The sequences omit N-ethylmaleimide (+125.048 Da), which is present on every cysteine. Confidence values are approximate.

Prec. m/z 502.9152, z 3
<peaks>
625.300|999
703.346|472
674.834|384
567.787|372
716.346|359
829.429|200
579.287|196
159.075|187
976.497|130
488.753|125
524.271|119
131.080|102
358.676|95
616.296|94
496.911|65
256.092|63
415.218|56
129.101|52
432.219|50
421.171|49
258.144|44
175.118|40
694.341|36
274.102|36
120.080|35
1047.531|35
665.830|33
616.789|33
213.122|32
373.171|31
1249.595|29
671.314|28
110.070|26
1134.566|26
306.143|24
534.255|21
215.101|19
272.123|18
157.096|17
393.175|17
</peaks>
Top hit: TGVDSAFLHFQER (prob. 99%)
PTMs: none | Calculated mass: 1505.7263 Da | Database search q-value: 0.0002 | Observed mass: 1505.724 Da | Residues whose order the peaks leave open: Q11-E12
Identified fragments:
175.118,y(1)
432.219,y(3)
579.287,y(4)
716.346,y(5)
358.676,y(5)^2
829.429,y(6)
415.218,y(6)^2
976.497,y(7)
488.753,y(7)^2
1047.531,y(8)
524.271,y(8)^2
1134.566,y(9)
567.787,y(9)^2
1249.595,y(10)
625.300,y(10)^2
674.834,y(11)^2
703.346,y(12)^2
159.075,b(2)
258.144,b(3)
373.171,b(4)
616.296,y(10)-18^2
616.789,y(10)-17^2
665.830,y(11)-18^2
694.341,y(12)-18^2
131.080,a(2)
496.911,p-18^3
129.101,internal GV-28
157.096,internal GV
215.101,internal VD
256.092,internal DSA-18
272.123,internal GVD
274.102,internal DSA
306.143,internal SAF
421.171,internal DSAF
110.070,H immonium
120.080,F immonium

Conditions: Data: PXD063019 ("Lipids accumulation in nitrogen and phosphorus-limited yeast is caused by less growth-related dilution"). The study's record names Yarrowia lipolytica and Rhodotorula toruloides. Recorded for this sample: strain: IFO0880; material: cells; method: label-free data-dependent acquisition, Orbitrap Fusion Lumos. The proteins underwent trypsin digestion. The method of fragmentation was HCD.